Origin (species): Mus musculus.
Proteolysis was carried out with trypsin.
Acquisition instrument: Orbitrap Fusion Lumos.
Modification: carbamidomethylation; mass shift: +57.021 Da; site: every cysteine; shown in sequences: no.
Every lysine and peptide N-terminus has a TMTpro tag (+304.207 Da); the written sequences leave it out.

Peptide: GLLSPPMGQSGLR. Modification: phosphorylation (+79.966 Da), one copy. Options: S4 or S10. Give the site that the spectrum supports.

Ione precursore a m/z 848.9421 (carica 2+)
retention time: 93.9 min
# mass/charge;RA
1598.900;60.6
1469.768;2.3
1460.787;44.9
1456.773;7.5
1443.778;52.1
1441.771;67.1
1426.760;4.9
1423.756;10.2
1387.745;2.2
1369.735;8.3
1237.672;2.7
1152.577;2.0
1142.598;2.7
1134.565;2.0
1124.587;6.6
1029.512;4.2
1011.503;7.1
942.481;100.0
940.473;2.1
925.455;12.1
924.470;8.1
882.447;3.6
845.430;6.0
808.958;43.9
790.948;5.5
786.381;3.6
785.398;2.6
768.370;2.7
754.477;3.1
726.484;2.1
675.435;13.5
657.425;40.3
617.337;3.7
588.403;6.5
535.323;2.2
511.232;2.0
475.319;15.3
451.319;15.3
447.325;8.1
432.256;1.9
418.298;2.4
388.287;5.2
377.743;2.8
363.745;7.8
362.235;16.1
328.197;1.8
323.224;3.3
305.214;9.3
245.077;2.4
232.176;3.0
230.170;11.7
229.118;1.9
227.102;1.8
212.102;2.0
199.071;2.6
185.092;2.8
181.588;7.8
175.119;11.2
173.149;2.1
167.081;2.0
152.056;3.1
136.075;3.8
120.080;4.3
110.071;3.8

A fit to y6 at 617.337, y8 at 845.430 and y9 at 942.481 is obtained with S4 and not with S10. The location is S4: GLLS[+79.9663]PPMGQSGLR.

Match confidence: very strong, 99%
Interpreted peaks:
175.119  y1
305.214  intact tag
328.197  y3-NH3
362.235  b1
432.256  y4
447.325  a2
475.319  b2
511.232  internal-PPMGQ
588.403  b3
617.337  y6
657.425  b4-H3PO4
754.477  b5-H3PO4
845.430  y8
924.470  y9-H2O
925.455  y9-NH3
942.481  y9
1011.503  y10-H3PO4
1124.587  y11-H3PO4
1237.672  y12-H3PO4